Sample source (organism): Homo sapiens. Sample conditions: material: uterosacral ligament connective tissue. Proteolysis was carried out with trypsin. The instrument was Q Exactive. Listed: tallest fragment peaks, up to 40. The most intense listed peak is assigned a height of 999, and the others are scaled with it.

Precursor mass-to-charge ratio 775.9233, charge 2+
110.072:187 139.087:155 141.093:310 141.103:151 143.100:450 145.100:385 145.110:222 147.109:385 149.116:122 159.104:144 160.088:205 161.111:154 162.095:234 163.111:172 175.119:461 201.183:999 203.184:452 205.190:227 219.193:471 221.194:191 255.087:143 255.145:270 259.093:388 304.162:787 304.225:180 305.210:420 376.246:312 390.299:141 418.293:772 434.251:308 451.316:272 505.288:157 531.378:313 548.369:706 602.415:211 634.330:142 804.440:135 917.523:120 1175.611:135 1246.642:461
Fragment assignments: y1 175.119; b1 376.246; y2-NH3 255.145; b2 505.288; b3 634.330; y8 804.440; y11 1175.611; y9 917.523
Putative IDs: {"(itraq8)-AEELSFVAGAPR": "fairly confident, 90%"}
Modified residues: an iTRAQ 8-plex tag on the N-terminus | Monoisotopic mass: 1549.8407 Da | Intensity explained: 14% | From protein: Integrin alpha-7 (ITGA7, Q13683) | Organism: Homo sapiens